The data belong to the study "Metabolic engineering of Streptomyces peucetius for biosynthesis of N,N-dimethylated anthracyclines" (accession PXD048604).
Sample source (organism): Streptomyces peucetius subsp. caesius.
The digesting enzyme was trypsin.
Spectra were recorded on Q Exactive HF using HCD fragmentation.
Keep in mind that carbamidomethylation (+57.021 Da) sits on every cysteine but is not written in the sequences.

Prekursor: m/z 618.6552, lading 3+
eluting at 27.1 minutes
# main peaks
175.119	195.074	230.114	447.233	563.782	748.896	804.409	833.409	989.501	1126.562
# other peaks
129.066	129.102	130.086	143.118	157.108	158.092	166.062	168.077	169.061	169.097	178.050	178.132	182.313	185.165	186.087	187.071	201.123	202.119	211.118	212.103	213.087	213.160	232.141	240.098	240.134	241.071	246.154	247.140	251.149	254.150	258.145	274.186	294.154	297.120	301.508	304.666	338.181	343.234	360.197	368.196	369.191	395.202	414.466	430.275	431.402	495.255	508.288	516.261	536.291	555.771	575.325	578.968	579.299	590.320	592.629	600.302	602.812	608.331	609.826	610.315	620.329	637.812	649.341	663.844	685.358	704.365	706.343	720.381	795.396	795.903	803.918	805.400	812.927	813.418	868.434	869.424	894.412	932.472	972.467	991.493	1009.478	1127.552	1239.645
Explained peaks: y(1) at 175.119, y(2) at 232.141, y(3) at 360.197, y(4) at 447.233, y(5) at 575.325, y(6) at 704.365, y(7) at 833.409, y(8) at 932.472, y(9) at 989.501, y(9)++ at 495.255, y(10) at 1126.562, y(10)++ at 563.782, y(11) at 1239.645, y(11)++ at 620.329, y(12)++ at 663.844, y(13)++ at 720.381, y(14)++ at 748.896, y(15)++ at 812.927, b(2) at 230.114, y(1)-H2O at 157.108, y(1)-NH3 at 158.092, y(9)-NH3 at 972.467, y(15)-H2O++ at 803.918, y(15)-NH3++ at 804.409, y(16)-NH3++ at 868.434, b(2)-H2O at 212.103, b(2)-NH3 at 213.087, a(2) at 202.119, internal QG at 186.087, internal LS at 201.123, internal EK-H2O at 240.134, internal LH at 251.149, internal EK at 258.145, internal HGV at 294.154, internal SLH at 338.181, internal SLHG at 395.202
Hits: {"TQQGLSLHGVEEKSQGR": "99%"}
PTMs: none; Elemental formula: C76H128N26O28; Share of listed intensity explained: 58%; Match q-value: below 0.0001; Protein match: Transcriptional regulator BldD (bldD, A0ABY6I274); Position in protein: 18-34; Organism: Streptomyces peucetius; Observed mass: 1852.944 Da